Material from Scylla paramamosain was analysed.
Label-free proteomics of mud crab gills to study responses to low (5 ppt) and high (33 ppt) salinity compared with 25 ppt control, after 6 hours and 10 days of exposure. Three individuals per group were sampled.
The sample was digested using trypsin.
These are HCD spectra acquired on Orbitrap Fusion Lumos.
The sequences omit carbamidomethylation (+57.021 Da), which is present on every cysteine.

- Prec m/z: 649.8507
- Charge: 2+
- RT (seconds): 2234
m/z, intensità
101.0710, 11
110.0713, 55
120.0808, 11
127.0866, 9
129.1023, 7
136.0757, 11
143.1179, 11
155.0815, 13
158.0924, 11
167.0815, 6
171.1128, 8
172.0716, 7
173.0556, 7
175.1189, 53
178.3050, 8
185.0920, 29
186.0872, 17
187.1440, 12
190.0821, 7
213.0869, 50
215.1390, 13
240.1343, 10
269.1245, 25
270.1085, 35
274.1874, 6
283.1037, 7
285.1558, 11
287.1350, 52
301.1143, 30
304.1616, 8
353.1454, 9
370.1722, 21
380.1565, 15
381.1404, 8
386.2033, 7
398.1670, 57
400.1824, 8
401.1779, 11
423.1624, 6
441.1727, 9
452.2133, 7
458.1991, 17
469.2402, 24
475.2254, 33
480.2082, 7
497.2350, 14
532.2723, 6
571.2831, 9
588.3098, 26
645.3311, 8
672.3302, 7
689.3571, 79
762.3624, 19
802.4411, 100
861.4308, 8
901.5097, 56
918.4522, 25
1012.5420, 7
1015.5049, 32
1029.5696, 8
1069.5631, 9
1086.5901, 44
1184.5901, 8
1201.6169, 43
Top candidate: GLLPGVTEEEVR 90%
Modified residues: none; Error: -0.7 ppm; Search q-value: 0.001; Protein match: Lipocalin/cytosolic fatty-acid binding domain-containing protein (O3P69_005042, A0AAW0UB58); Protein positions: 222-233; Neutral mass: 1297.687 Da; Specificity: one end was not made by the enzyme; Order taken from the database: G1-L2, T7-E8
Peak annotations:
175.1189 → y1
1015.5049 → y9
918.4522 → y8
762.3624 → y6
158.0924 → y1-NH3
143.1179 → a2
171.1128 → b2
861.4308 → y7
386.2033 → y3-NH3
274.1874 → y2
532.2723 → y4